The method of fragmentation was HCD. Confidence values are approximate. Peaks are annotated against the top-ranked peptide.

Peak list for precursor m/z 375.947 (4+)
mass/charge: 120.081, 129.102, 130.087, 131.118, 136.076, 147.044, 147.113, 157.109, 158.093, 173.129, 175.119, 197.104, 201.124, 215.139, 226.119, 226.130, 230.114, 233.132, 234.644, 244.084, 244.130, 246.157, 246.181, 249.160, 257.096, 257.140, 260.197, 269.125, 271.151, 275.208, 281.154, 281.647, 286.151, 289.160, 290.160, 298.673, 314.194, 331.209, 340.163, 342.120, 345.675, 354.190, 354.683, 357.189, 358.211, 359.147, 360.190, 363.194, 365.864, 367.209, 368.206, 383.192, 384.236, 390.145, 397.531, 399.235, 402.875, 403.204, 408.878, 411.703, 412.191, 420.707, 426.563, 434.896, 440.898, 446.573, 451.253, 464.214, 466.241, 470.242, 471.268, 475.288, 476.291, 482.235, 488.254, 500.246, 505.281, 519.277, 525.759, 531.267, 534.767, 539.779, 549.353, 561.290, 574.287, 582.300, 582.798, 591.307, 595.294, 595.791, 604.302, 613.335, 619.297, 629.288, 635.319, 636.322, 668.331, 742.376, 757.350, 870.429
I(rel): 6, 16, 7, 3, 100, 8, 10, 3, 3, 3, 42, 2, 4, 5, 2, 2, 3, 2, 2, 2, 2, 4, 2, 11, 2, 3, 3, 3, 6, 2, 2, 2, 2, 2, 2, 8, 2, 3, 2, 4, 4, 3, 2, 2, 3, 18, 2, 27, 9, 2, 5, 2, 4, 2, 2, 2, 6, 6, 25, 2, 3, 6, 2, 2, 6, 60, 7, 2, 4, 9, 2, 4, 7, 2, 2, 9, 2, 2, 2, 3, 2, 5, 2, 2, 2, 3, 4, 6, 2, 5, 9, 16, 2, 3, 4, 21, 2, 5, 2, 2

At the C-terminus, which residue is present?
It is arginine (R).

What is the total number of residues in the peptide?
11 amino acid residues.

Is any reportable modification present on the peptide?
No, nothing to report.

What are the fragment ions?
175.119,y1+ +R
234.644,y3++ +HR
298.673,y4++ +Q
363.194,y5++ +E
420.707,y6++ +D
470.242,y7++ +V
365.864,y8+++ +R
408.878,y9+++ +E
446.573,y10+++ +L
157.109,y1-H2O+
158.093,y1-NH3+
314.194,y2-NH3+
451.253,y3-NH3+
226.130,y3-NH3++
290.160,y4-NH3++
354.190,y5-H2O++
354.683,y5-NH3++
411.703,y6-H2O++
412.191,y6-NH3++
539.779,y8-NH3++
604.302,y9-NH3++
249.160,a2+
286.151,int ER
399.235,int LER
500.246,int ERVD
136.076,immonium Y

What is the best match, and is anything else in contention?
YLERVDEQHRR, probability 99%

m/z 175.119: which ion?
m/z: 175.119 | Ion: y1+ | Description: the last residue (R), charge 1+

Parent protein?
Hydroxymethylglutaryl-CoA synthase, mitochondrial (HMGCS2, P54868), residues 491 to 501.

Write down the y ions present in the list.
y1, y3, y4, y5, y6, y7, y8, y9 and y10.